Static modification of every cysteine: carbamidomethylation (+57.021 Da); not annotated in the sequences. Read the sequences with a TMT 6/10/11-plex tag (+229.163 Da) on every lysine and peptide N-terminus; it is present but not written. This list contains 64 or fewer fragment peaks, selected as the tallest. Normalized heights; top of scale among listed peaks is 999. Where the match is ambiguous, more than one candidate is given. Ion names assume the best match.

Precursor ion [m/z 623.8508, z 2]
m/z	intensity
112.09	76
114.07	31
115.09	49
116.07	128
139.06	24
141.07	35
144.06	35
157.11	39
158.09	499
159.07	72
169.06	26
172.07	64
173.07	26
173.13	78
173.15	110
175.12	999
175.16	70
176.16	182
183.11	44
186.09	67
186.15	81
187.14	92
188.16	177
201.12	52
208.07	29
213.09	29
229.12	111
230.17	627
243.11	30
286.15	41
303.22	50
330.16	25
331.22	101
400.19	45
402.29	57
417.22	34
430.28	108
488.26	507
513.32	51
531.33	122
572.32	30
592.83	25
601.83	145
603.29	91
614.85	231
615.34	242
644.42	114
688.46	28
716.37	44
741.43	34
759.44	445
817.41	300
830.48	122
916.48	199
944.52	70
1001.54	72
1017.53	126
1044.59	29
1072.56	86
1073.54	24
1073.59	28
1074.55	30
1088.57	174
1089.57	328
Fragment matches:
112.09  immonium R-NH3
157.11  y1-H2O
158.09  y1-NH3
172.07  internal NG
173.13  internal VT-CO
175.12  y1
183.11  internal VT-H2O
186.09  internal AN
201.12  internal VT
230.17  intact tag
286.15  y3-NH3
303.22  a1
330.16  internal TID
331.22  b1
400.19  y4-NH3
402.29  a2
417.22  y4
430.28  b2
488.26  y5
513.32  b3-H2O
531.33  b3
603.29  y6
614.85  prec-H2O 2+
615.34  prec-NH3 2+
644.42  b4
716.37  y7
741.43  b5-H2O
759.44  b5
817.41  y8
830.48  b6
916.48  y9
944.52  b7
1001.54  b8
Candidates, best first:
1. TVTIDANGAR	high, 99%
Modifications: only the fixed ones
Precursor error: -0.8 ppm
Intensity explained: 70%
Bonds covered: 9 of 9
Neutral mass: 1245.687 Da
Residues the ladder does not order: none

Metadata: EVs isolated from culture medium; proteins extracted with an exosome protein kit, reduced with DTT, alkylated with iodoacetamide, trypsin digested, C18 desalted, TMT labelled, HPLC fractionated, LC-MS/MS, MaxQuant. Sample details: organism: Haematococcus pluvialis; material: extracellular vesicles from culture medium; treatment: high light (350 µmol/m2/s) and sodium acetate (45 mM) stress; extract: exosome protein extraction kit, tryptic peptides; method: TMT labelling, HPLC fractionation, LC-MS/MS. Peptides were produced with trypsin as the protease.